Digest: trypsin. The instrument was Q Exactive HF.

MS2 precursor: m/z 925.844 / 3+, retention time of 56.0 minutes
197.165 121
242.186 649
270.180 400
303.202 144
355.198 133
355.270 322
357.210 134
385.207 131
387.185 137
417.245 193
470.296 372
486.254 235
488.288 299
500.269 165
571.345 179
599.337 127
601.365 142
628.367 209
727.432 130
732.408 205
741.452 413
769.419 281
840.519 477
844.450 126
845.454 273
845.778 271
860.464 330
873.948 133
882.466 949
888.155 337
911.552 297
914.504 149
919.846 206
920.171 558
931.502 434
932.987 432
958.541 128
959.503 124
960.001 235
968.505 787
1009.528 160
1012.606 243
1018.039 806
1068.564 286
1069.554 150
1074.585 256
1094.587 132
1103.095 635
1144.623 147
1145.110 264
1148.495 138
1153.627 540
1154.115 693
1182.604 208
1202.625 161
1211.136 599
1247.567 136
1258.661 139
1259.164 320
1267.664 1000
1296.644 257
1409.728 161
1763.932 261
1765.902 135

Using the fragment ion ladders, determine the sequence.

The neutral mass of the precursor (m/z 925.844, 3+) is 2774.510 Da.

y series, reading in from the C-terminus, initial value water plus a proton (19.018):
y ion 303.202: +284.184 = a gap consistent with K + R
y ion 417.245: +114.043 = N
y ion 488.288: +71.043 = A
y ion 601.365: +113.077 = L/I
y ion 732.408: +131.043 = M
y ion 860.464: +128.056 = Q
y ion 931.502: +71.038 = A
y ion 1068.564: +137.062 = H
y ion 1182.604: +114.040 = N
y ion 1296.644: +114.040 = N
y ion 1409.728: +113.084 = L/I
y ion 1763.932: +354.204 = an unresolved gap
What remains between the final y ion and the whole peptide (MH+)? 1011.59 = an unresolved gap

b series, read from the N-terminus, starting from a proton (1.007):
b2 242.186: +241.179 = a gap consistent with K + L/I
b3 355.270: +113.084 = L/I
b4 470.296: +115.026 = D
b5 571.345: +101.049 = T
b6 628.367: +57.022 = G
b7 741.452: +113.085 = L/I
b8 840.519: +99.067 = V
b9 911.552: +71.033 = A
b10 1012.606: +101.054 = T

Together the steps give [241.179 Da]LDTGLVAT[354.204 Da]LNNHAQMLAN[284.184 Da], with each open stretch written as its mass. Leu and Ile weigh the same, so both are written L.

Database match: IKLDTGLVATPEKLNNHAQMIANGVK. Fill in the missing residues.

Gap 241.179 -> IK (241.179)
Gap 354.204 -> PEK (354.190)
Gap 284.184 -> GVK (284.185)
Total: 2774.511 Da calculated, 2774.510 Da from the precursor.

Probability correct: 99%
Annotated peaks:
| m/z | ion |
|---|---|
| 242.186 | b2 |
| 270.180 | GLV internal |
| 303.202 | y3 |
| 355.198 | PEK internal |
| 355.270 | b3 |
| 387.185 | LDTG internal |
| 417.245 | y4 |
| 470.296 | b4 |
| 488.288 | y5 |
| 571.345 | b5 |
| 601.365 | y6 |
| 628.367 | b6 |
| 732.408 | y7 |
| 741.452 | b7 |
| 769.419 | y14++ |
| 840.519 | b8 |
| 845.454 | y24+++ |
| 860.464 | y8 |
| 873.948 | y16-NH3++ |
| 882.466 | y16++ |
| 888.155 | y25+++ |
| 911.552 | b9 |
| 914.504 | b17-NH3++ |
| 919.846 | precursor-H2O+++ |
| 920.171 | precursor-NH3+++ |
| 931.502 | y9 |
| 932.987 | y17++ |
| 958.541 | b18++ |
| 959.503 | y18-H2O++ |
| 960.001 | y18-NH3++ |
| 968.505 | y18++ |
| 1009.528 | y19-NH3++ |
| 1012.606 | b10 |
| 1018.039 | y19++ |
| 1068.564 | y10 |
| 1074.585 | y20++ |
| 1094.587 | y21-NH3++ |
| 1103.095 | y21++ |
| 1144.623 | b21++ |
| 1145.110 | y22-NH3++ |
| 1153.627 | y22++ |
| 1182.604 | y11 |
| 1202.625 | y23-NH3++ |
| 1211.136 | y23++ |
| 1258.661 | y24-H2O++ |
| 1259.164 | y24-NH3++ |
| 1267.664 | y24++ |
| 1296.644 | y12 |
| 1409.728 | y13 |
| 1763.932 | y16 |